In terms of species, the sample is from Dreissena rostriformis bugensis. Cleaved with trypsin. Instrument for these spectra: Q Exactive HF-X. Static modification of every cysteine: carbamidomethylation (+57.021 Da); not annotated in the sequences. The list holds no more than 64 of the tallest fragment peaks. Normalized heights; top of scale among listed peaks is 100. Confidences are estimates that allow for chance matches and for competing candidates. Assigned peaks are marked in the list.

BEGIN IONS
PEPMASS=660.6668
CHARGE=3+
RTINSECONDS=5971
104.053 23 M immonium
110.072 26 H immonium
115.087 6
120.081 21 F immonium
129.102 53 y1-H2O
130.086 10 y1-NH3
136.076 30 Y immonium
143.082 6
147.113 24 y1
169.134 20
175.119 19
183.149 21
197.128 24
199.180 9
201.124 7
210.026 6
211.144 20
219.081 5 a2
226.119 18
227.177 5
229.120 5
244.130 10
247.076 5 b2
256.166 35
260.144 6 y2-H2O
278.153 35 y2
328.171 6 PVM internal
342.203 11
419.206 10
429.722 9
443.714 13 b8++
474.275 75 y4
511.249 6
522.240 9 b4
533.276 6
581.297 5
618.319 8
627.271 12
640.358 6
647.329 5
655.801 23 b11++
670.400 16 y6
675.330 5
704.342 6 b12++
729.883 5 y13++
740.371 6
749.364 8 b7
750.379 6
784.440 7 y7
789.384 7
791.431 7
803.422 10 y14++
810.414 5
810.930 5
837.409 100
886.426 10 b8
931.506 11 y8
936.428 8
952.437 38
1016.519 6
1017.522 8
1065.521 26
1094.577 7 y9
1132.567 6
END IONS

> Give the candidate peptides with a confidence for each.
{"MDKFGGLHYFNPVPVMK": 0.99}

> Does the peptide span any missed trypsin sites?
Missed cleavages: 1; C-terminal to K3.

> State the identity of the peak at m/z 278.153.
mz=278.153; ion=y2; description=the last 2 residues (MK), charge 1+